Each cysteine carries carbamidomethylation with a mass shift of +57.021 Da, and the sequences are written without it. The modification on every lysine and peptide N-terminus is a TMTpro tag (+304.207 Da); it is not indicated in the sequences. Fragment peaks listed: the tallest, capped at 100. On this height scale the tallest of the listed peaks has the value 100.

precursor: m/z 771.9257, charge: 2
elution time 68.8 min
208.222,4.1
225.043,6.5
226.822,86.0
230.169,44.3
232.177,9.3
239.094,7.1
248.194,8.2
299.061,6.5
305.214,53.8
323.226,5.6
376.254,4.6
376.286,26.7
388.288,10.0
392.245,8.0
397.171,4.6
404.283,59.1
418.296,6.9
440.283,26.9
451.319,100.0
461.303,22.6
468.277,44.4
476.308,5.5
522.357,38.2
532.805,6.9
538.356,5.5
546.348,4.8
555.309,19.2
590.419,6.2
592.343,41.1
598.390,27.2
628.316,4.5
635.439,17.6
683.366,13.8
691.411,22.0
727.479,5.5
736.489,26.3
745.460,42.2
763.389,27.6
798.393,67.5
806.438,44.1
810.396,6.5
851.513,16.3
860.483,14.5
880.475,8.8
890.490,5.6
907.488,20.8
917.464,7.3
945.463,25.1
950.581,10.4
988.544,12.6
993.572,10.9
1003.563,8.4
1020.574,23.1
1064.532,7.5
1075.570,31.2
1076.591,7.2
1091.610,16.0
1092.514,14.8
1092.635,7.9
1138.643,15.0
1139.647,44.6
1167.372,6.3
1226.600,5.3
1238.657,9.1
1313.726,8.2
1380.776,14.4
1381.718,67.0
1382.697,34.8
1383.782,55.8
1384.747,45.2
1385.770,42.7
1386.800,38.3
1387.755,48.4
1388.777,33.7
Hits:
#1 YSQDFFK	99%
Theoretical neutral mass: 1541.8375 Da | Precursor error: -0.4 ppm | Share of listed intensity explained: 29% | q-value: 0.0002 | Protein's organism: Bdellovibrio bacteriovorus | Neutral mass: 1541.837 Da | Order taken from the database: none
Interpreted peaks: 305.214 intact tag | 440.283 a1 | 451.319 y1 | 468.277 b1 | 555.309 b2 | 598.390 y2 | 683.366 b3 | 745.460 y3 | 798.393 b4 | 860.483 y4 | 917.464 a5 | 945.463 b5 | 988.544 y5 | 1075.570 y6

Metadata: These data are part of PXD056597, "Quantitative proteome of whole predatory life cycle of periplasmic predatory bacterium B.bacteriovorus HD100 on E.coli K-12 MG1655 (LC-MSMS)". The sample was prepared from Bdellovibrio bacteriovorus HD100. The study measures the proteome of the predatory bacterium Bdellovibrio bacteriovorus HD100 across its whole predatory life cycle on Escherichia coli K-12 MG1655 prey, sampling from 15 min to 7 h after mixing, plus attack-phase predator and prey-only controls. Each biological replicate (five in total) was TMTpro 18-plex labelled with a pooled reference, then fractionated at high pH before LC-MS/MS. Conditions of this sample: strain: HD100 and K-12 MG1655; material: cell pellet; genotype: wild type; medium: Ca/HEPES buffer. Proteolysis was carried out with trypsin. Spectra were acquired on Orbitrap Fusion Lumos.